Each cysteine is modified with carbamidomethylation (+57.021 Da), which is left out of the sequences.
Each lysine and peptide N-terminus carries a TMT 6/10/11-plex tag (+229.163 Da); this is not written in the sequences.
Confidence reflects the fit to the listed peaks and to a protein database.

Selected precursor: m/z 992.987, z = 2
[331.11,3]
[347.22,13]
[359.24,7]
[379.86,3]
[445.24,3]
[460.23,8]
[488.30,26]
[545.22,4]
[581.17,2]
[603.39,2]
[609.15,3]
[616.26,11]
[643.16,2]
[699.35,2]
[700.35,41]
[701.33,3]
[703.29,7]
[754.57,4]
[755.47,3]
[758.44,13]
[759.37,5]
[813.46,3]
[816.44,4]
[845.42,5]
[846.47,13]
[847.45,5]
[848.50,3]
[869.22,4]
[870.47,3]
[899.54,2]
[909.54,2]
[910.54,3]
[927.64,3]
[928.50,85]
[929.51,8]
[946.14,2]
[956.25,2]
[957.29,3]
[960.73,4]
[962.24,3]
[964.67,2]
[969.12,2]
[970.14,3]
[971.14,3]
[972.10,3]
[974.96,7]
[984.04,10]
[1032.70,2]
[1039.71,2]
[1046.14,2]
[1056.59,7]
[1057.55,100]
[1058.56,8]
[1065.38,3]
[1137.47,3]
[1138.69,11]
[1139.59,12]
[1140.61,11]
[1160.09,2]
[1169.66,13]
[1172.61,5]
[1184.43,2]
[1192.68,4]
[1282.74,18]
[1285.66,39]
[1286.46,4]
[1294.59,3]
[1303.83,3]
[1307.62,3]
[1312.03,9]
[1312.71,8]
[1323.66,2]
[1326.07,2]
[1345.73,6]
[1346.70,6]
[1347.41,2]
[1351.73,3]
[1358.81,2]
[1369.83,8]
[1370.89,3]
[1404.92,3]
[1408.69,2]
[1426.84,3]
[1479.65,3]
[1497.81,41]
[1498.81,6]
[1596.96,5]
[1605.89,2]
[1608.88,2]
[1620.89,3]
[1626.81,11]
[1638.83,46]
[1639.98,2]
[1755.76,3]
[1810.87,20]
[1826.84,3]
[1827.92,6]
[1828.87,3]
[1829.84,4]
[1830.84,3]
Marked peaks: 1057.55 = y11, 928.50 = b6, 1638.83 = b14, 1497.81 = y15, 700.35 = b4, 1285.66 = y13, 488.30 = b2, 1810.87 = b16, 1282.74 = b10, 347.22 = y3, 1169.66 = b9, 616.26 = y6, 1626.81 = y16, 984.04 = parent-H2O++, 929.51 = y9, 1058.56 = y11 isotope, 460.23 = a2, 1369.83 = b11, 1056.59 = b8, 359.24 = b1, 703.29 = y7, 1498.81 = y15 isotope, 1172.61 = y12, 1286.46 = y13 isotope, 816.44 = y8, 701.33 = b4 isotope, 1479.65 = y15-H2O, 813.46 = b5, 910.54 = b6-H2O, 1370.89 = b11 isotope, 1620.89 = b14-H2O, 1351.73 = b11-H2O, 1426.84 = b12, 445.24 = y4-NH3, 1608.88 = y16-H2O, 1408.69 = b12-H2O, 1639.98 = b14 isotope
Rank 1: EEPDLDGALLSGPDGDR [very strong]
Mods: only the fixed ones | Elemental formula: C80[13C]4H134N21[15N]O33 | Share of listed intensity explained: 69% | Cleavages seen: 12 of 16 | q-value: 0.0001 | Organism: Homo sapiens | Stretches of unproven order: P3-D4, G7-A8, P13-D14, G15-D16

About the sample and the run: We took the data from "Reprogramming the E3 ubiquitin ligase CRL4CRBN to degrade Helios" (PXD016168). Sample from Homo sapiens. Experimental condition: run type: fraction series; strain: Jurkat; material: cells; health: T-cell acute lymphoblastic leukemia cell line; time: 4 hours; tmt channels: vehicle (DMSO) x3, ALV1 1 µM, ALV2 1 µM; fraction: 21. Digestion protease: trypsin. The fragmentation method was CID, and the measurements were made on Orbitrap Fusion Lumos. Low-resolution MS/MS; allow 0.5 m/z on fragment masses.